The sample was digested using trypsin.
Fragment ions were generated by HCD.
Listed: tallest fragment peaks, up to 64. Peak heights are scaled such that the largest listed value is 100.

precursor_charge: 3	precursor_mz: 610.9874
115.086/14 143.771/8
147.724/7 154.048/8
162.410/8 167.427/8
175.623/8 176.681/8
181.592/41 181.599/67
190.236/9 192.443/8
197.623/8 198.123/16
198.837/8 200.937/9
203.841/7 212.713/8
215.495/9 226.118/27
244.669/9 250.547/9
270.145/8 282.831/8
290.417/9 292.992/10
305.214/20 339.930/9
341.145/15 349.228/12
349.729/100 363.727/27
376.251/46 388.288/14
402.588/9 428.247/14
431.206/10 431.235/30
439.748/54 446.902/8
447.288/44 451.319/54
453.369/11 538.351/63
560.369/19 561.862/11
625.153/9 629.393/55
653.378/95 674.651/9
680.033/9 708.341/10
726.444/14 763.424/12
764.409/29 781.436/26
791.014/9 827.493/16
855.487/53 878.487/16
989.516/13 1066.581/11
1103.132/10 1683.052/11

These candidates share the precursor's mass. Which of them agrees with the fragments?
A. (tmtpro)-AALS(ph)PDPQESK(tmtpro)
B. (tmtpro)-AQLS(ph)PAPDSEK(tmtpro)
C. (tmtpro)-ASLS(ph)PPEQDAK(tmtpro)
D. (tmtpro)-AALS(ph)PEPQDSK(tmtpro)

D
Matching b and y ions: 5 for A, 2 for B, 2 for C and 9 for D.

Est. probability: 99%
Peak assignments:
mz,ion
198.123,PQ-CO internal
226.118,PQ internal
305.214,tag ion
341.145,PQD internal
376.251,b1
431.235,y5-NH3²⁺
439.748,y5²⁺
447.288,b2
451.319,y1
538.351,y2
560.369,b3
629.393,b4-H3PO4
653.378,y3
726.444,b5-H3PO4
763.424,y4-H2O
764.409,y4-NH3
781.436,y4
855.487,b6-H3PO4
878.487,y5
989.516,y6-H2O